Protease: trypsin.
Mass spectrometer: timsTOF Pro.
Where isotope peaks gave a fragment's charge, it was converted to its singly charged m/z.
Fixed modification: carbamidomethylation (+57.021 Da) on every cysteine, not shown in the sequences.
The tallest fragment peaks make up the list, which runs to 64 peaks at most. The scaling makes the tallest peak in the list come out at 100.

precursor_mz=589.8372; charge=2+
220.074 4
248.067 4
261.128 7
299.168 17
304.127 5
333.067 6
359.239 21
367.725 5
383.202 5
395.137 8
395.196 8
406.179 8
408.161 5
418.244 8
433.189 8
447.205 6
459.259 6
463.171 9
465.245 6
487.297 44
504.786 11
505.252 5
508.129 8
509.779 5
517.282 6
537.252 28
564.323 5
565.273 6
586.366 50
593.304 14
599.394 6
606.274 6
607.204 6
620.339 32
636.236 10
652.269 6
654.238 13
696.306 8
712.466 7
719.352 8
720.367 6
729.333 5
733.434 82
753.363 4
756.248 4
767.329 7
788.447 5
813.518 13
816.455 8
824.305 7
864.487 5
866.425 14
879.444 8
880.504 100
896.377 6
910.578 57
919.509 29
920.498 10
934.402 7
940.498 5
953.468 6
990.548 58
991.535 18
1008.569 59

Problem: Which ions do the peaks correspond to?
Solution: b3 at 299.168, y3 at 359.239, y4 at 487.297, y8++ at 504.786, y5 at 586.366, b5 at 593.304, y6 at 733.434, y7 at 880.504, y8-NH3 at 991.535, y8 at 1008.569

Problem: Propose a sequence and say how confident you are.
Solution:
* AVQFFVQALR [confident, 99%]

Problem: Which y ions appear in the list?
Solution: y3, y4, y5, y6, y7 and y8.

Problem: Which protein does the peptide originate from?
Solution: DnaJ homolog subfamily C member 7 (DNAJC7, Q99615), residues 229 to 238.